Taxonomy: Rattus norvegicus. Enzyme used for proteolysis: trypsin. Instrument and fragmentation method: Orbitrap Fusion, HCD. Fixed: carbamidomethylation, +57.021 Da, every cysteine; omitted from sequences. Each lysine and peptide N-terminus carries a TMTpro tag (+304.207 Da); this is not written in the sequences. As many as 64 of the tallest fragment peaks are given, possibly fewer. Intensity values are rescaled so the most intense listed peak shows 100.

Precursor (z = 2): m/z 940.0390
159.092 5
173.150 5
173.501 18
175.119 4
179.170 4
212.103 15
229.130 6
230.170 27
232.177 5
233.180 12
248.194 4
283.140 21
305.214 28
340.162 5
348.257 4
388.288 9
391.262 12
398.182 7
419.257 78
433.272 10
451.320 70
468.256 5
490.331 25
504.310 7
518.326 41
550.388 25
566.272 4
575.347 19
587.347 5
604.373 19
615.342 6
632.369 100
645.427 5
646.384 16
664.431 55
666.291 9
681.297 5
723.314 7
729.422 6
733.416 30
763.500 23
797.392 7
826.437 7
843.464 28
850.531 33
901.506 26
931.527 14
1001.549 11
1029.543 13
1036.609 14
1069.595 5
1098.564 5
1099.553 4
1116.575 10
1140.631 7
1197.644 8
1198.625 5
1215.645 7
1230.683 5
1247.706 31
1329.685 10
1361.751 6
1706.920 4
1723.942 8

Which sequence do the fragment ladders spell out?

Neutral mass 1878.063 Da (precursor m/z 940.0390, 2+).

The y series goes from the C-terminus, and its starting value is water plus a proton (19.018):
y1 451.320: +432.302 = K(+304.21)
y2 550.388: +99.068 = V
y3 664.431: +114.043 = N
y4 763.500: +99.069 = V
y5 850.531: +87.031 = S
y6 1036.609: +186.078 = W
y8 1247.706: +211.097 = a gap that fits N + P (order open)
y9 1361.751: +114.045 = N
Remainder from the last y ion to MH+: 517.32 = a gap that fits G + R, or N + V, after taking off the terminal +304.21 (order open)

For the b series, read from the N-terminus and start from a proton (1.007):
b1 419.257: +418.250 = N with the terminal +304.21
b2 518.326: +99.069 = V
b3 632.369: +114.043 = N
b4 729.422: +97.053 = P
b5 843.464: +114.042 = N
b6 1029.543: +186.079 = W
b7 1116.575: +87.032 = S
b8 1215.645: +99.070 = V
b9 1329.685: +114.040 = N
Last b ion to whole peptide (MH+, less water): 531.38 = a gap that fits K(+304.21) + V (order open)

So the match is NVNPNWSVNVK, and its mass works out to 1878.061 Da.

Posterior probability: 99%
Fragment annotation: immonium W = 159.09, int. NP = 212.10, intact tag = 305.21, a1 = 391.26, int. PNW = 398.18, b1 = 419.26, y1 = 451.32, a2 = 490.33, b2 = 518.33, y2 = 550.39, a3 = 604.37, b3-NH3 = 615.34, b3 = 632.37, y3 = 664.43, b4 = 729.42, y4 = 763.50, b5-NH3 = 826.44, b5 = 843.46, y5 = 850.53, parent-NH3^2+ = 931.53, a6 = 1001.55, b6 = 1029.54, y6 = 1036.61, b7-H2O = 1098.56, b7-NH3 = 1099.55, b7 = 1116.58, b8-H2O = 1197.64, b8-NH3 = 1198.63, b8 = 1215.65, y8-NH3 = 1230.68, y8 = 1247.71, b9 = 1329.69, y9 = 1361.75